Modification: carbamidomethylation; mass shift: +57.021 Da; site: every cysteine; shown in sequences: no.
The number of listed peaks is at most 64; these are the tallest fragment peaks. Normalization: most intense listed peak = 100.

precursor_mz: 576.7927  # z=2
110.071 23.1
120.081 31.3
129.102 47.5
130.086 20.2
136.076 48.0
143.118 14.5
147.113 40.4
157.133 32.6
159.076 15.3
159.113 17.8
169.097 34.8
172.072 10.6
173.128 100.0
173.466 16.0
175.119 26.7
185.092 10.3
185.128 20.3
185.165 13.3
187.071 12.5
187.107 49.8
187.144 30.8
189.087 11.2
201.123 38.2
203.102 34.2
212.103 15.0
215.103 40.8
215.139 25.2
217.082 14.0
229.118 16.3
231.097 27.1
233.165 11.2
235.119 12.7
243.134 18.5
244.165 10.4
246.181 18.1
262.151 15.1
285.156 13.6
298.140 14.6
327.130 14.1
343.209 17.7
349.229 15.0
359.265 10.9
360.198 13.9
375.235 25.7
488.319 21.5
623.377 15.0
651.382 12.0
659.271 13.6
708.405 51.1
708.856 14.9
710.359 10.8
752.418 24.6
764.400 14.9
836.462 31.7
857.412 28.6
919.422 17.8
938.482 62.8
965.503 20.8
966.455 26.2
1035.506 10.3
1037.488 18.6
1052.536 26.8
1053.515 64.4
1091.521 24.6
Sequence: VDGEEYTIVK (confidence 99%)
Formula: C51H81N11O19 | Precursor error: -0.1 ppm | Matched intensity: 29% | Bond coverage: 7 of 9 | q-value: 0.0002 | Precursor neutral mass: 1151.571 Da | Residues whose order the peaks leave open: G3-E4, Y6-T7
Marked peaks:
129.102 y1-18
130.086 y1-17
136.076 Y immonium
147.113 y1
187.107 a2
215.103 b2
246.181 y2
359.265 y3
623.377 y5
752.418 y6
938.482 y8
1035.506 y9-18
1053.515 y9

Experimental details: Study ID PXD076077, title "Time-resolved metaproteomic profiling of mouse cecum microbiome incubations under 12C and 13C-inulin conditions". Enzyme used for proteolysis: trypsin. Peptides were fragmented with HCD and the spectra were recorded on Orbitrap Fusion.